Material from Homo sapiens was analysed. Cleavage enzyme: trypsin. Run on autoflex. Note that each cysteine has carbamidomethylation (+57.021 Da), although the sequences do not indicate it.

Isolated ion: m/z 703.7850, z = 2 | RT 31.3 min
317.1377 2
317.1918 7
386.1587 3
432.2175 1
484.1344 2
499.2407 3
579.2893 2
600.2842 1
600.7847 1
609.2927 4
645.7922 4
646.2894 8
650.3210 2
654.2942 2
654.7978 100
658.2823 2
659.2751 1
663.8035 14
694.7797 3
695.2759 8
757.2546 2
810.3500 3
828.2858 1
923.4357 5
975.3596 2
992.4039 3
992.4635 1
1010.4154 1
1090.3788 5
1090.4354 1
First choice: RCS(ph)LCAFDAAR
Confidence: 99%
Lower-ranked matches: none
Mods: phosphorylation on S3
Calculated monoisotopic mass: 1405.5632 Da
Error: -5.5 ppm
Cleavages seen: 7 of 10
Source protein: Keratinocyte-associated protein 3 (KRTCAP3, Q53RY4)
Location: 3-13
Measured neutral mass: 1405.555 Da
Explained peaks: 317.1377 (b2); 317.1918 (y3); 386.1587 (b3-H3PO4); 432.2175 (y4); 484.1344 (b3); 499.2407 (b4-H3PO4); 579.2893 (y5); 650.3210 (y6); 654.7978 (parent-H3PO4(2+)); 659.2751 (b5-H3PO4); 694.7797 (parent-H2O(2+)); 695.2759 (parent-NH3(2+)); 757.2546 (b5); 810.3500 (y7); 828.2858 (b6); 923.4357 (y8); 975.3596 (b7); 992.4039 (b8-H3PO4); 992.4635 (y9-H3PO4); 1090.3788 (b8); 1090.4354 (y9)